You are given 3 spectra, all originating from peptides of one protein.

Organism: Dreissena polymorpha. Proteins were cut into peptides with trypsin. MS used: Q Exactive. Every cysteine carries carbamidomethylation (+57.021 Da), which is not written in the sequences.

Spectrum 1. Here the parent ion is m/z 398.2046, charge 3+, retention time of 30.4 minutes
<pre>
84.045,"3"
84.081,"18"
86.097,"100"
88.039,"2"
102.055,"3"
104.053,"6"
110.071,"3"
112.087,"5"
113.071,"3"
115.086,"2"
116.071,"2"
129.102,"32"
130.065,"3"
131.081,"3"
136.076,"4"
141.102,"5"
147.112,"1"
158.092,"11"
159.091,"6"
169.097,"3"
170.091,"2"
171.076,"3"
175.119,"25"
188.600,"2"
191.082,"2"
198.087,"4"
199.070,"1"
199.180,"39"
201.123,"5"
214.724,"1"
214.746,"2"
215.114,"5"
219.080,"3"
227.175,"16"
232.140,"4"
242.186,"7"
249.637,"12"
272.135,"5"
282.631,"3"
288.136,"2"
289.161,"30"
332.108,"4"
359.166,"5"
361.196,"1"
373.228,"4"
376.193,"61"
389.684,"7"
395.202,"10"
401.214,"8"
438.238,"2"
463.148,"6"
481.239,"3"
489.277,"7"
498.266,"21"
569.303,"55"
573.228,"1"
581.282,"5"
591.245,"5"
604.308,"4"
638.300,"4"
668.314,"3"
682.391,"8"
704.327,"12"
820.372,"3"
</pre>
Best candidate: LKMSEDLSGGR
Conf.: 99%
Marked peaks:
84.045 → imm E-H2O
84.081 → imm K-NH3
86.097 → imm L/I
88.039 → imm D
102.055 → imm E
104.053 → imm M
112.087 → imm R-NH3
158.092 → y1-NH3
175.119 → y1
188.600 → y4²⁺
191.082 → internal MS-CO
201.123 → internal LS
215.114 → y2-NH3
219.080 → internal MS
232.140 → y2
242.186 → b2
272.135 → y3-NH3
289.161 → y3
332.108 → internal SED
359.166 → y4-NH3
373.228 → b3
376.193 → y4
463.148 → internal MSED
481.239 → b9²⁺
489.277 → y5
604.308 → y6
704.327 → b6
820.372 → y8
Another precursor seems to contribute: IIAPPER (2+), giving b2 227.175, y3 401.214, y4 498.266, y5 569.303, y6 682.391

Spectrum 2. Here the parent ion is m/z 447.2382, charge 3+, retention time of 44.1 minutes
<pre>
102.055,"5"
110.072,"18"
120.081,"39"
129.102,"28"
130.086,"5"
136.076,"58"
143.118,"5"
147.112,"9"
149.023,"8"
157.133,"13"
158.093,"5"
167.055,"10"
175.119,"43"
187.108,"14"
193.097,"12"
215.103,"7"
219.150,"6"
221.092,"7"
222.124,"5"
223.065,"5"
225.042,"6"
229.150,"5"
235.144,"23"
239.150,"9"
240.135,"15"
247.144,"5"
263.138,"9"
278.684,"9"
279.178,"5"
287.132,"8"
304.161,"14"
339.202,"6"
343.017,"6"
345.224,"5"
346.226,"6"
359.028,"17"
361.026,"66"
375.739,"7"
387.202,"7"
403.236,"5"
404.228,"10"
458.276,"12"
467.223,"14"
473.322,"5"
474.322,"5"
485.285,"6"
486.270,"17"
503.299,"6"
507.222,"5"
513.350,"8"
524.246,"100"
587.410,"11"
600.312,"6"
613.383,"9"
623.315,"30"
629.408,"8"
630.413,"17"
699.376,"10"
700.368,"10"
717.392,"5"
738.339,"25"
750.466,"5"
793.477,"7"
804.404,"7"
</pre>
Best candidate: QKFVVDVGYER
Conf.: 99%
Marked peaks:
102.055 → imm E
120.081 → b2-H2O²⁺
136.076 → imm Y
158.093 → y1-NH3
175.119 → y1
187.108 → internal VD-CO
193.097 → internal GY-CO
215.103 → internal VD
219.150 → internal FV-CO
221.092 → internal GY
239.150 → b2-H2O
240.135 → b2-NH3
247.144 → internal FV
287.132 → y2-NH3
304.161 → y2
387.202 → b3-NH3
404.228 → b3
467.223 → y3
485.285 → b4-H2O
486.270 → b4-NH3
503.299 → b4
507.222 → y4-NH3
524.246 → y4
623.315 → y5
699.376 → b6-H2O
700.368 → b6-NH3
717.392 → b6
738.339 → y6

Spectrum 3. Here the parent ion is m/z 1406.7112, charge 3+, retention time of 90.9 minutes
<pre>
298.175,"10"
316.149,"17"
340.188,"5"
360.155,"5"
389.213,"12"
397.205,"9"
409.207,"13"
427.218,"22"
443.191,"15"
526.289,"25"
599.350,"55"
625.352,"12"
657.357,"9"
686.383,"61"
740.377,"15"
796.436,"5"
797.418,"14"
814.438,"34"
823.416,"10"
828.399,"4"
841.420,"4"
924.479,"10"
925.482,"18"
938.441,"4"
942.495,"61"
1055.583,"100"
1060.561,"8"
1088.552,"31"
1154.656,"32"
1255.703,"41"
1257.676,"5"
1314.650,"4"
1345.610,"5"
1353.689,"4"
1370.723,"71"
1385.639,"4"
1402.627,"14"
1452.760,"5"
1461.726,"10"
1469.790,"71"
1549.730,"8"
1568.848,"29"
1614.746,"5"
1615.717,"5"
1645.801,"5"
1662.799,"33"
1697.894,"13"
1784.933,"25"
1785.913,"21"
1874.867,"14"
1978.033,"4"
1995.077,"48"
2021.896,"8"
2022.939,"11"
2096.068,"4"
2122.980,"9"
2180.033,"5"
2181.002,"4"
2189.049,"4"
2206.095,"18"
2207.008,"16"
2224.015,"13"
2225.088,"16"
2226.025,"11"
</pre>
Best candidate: FLGPEIFFHPEFSNPDFTTPISEVVDTVIQQSPIDVR
Conf.: 99%
Marked peaks:
298.175 → internal PIS
316.149 → internal SEV
340.188 → internal PEI
360.155 → internal PDF
389.213 → y3
397.205 → internal LGPE
427.218 → internal PISE
526.289 → internal PISEV
599.350 → y5
625.352 → internal PISEVV
657.357 → b6
686.383 → y6
796.436 → y7-H2O
797.418 → y7-NH3
814.438 → y7
924.479 → y8-H2O
925.482 → y8-NH3
942.495 → y8
1055.583 → y9
1060.561 → a9
1088.552 → b9
1154.656 → y10
1255.703 → y11
1314.650 → b11
1353.689 → y12-NH3
1370.723 → y12
1461.726 → b12
1469.790 → y13
1568.848 → y14
1662.799 → b14
1697.894 → y15
1784.933 → y16
1874.867 → b16
1978.033 → y18-NH3
1995.077 → y18
2122.980 → b18
2207.008 → b19-NH3
2224.015 → b19

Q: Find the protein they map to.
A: Actin-related protein 3 (DPMN_061012, A0A9D4C722).

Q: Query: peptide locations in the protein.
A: QKFVVDVGYER (265-275), FLGPEIFFHPEFSNPDFTTPISEVVDTVIQQSPIDVR (276-312), LKMSEDLSGGR (347-357).

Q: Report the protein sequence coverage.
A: 59 of 418 amino acid residues (14%).